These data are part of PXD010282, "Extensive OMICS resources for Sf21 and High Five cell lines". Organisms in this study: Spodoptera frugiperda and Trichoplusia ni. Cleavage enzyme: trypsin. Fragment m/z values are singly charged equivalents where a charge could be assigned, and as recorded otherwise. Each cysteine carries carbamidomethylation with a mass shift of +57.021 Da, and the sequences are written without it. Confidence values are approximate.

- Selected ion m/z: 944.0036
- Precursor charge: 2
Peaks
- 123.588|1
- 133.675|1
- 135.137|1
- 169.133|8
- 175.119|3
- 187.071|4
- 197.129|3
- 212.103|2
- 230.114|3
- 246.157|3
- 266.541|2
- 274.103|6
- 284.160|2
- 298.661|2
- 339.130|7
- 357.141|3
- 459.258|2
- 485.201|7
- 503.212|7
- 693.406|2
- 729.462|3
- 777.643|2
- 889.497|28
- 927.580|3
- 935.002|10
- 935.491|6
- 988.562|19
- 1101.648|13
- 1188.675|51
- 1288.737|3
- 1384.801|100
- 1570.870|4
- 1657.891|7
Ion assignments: internal PV-CO at 169.133, y1+ at 175.119, internal GE at 187.071, internal PV at 197.129, b2-H2O+ at 212.103, b2+ at 230.114, y2+ at 246.157, internal SGE at 274.103, internal PVS at 284.160, b4-NH3+ at 357.141, b5-H2O+ at 485.201, b5+ at 503.212, y7+ at 729.462, y8+ at 889.497, p-H2O++ at 935.002, p-NH3++ at 935.491, y9+ at 988.562, y10+ at 1101.648, y11+ at 1188.675, y13+ at 1384.801, y15+ at 1570.870, y16+ at 1657.891
Call: QTSGEPVSLVCGSLLLAR 99%
Modified residues: only the fixed ones; Elemental formula: C80H139N23O27S; Theoretical neutral mass: 1885.9931 Da; Precursor mass error: -0.3 ppm; Share of listed intensity explained: 91%; Bonds covered: 10 of 17; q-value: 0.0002; Protein match: Protein transport protein Sec31A isoform X1 (LOC113497802, A0A7E5VYH3); Location: 615-632